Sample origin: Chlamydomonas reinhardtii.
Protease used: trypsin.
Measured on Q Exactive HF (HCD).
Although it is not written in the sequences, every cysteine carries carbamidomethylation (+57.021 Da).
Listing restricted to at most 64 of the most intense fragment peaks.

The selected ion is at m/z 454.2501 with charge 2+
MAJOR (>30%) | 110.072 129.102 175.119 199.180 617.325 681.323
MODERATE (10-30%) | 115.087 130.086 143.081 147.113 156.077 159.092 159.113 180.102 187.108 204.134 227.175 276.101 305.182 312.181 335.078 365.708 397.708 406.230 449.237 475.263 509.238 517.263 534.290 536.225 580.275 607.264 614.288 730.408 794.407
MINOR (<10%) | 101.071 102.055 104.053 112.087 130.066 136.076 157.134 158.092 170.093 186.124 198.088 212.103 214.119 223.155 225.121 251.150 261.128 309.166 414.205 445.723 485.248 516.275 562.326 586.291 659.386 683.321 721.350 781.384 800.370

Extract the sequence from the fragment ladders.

Precursor: m/z 454.2501; charge: 2+; neutral mass: 906.486 Da.

y series from the C-terminal end, starting value H2O + H+ (19.018):
y1 147.113: +128.095 = K
y2 204.134: +57.021 = G
y3 305.182: +101.048 = T
y4 406.230: +101.048 = T
y5 534.290: +128.060 = Q
y6 681.323: +147.033 = M(+15.99)
y7 794.407: +113.084 = L/I
Subtracting the last y ion from MH+: 113.09 = L/I

Matched peptide: LLM(ox)QTTGK. Calculated mass: 906.484 Da. The steps do not tell L from I, so the letters chosen there are not shown by the ladders.

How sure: 0.99
Fragment ions:
| m/z | ion |
|---|---|
| 101.071 | imm Q |
| 104.053 | imm M |
| 129.102 | y1-H2O |
| 130.086 | y1-NH3 |
| 147.113 | y1 |
| 186.124 | y2-H2O |
| 187.108 | y2-NH3 |
| 199.180 | a2 |
| 204.134 | y2 |
| 227.175 | b2 |
| 305.182 | y3 |
| 365.708 | y7-CH4SO^2 |
| 397.708 | y7^2 |
| 406.230 | y4 |
| 485.248 | b4-NH3 |
| 516.275 | y5-H2O |
| 517.263 | y5-NH3 |
| 534.290 | y5 |
| 586.291 | b5-NH3 |
| 617.325 | y6-CH4SO |
| 681.323 | y6 |
| 730.408 | y7-CH4SO |
| 794.407 | y7 |